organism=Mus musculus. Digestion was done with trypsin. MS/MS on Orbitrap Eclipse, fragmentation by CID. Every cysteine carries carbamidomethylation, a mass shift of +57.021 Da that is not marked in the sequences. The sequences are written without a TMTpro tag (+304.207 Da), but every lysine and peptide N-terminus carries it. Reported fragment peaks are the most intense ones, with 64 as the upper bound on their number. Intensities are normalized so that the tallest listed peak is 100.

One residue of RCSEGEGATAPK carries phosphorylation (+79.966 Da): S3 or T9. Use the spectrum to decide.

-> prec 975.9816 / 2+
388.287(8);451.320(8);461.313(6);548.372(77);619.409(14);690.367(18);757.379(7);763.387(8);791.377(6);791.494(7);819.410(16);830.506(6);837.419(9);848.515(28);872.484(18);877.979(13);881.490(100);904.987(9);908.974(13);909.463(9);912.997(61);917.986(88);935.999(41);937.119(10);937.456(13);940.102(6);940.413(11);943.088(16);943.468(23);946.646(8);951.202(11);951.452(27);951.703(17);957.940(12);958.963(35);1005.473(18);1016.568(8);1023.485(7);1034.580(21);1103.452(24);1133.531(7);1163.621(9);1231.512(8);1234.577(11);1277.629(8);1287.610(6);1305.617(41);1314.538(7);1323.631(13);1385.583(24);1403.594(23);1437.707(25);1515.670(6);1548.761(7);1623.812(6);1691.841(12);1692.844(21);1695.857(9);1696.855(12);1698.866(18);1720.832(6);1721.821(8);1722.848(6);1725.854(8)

Fits S3, not T9: y6 at 848.515, y8 at 1034.580 and b6 at 1103.452. The site is S3, that is, RCS[Phospho]EGEGATAPK.

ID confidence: very high, 99%
Labelled peaks:
| m/z | ion |
|---|---|
| 451.320 | y1 |
| 461.313 | b1 |
| 548.372 | y2 |
| 619.409 | y3 |
| 690.367 | b3-H3PO4 |
| 791.494 | y5 |
| 819.410 | b4-H3PO4 |
| 830.506 | y6-H2O |
| 848.515 | y6 |
| 1005.473 | b6-H3PO4 |
| 1016.568 | y8-H2O |
| 1034.580 | y8 |
| 1103.452 | b6 |
| 1133.531 | b8-H3PO4 |
| 1163.621 | y9 |
| 1231.512 | b8 |
| 1234.577 | b9-H3PO4 |
| 1305.617 | b10-H3PO4 |
| 1314.538 | b9-H2O |
| 1385.583 | b10-H2O |
| 1403.594 | b10 |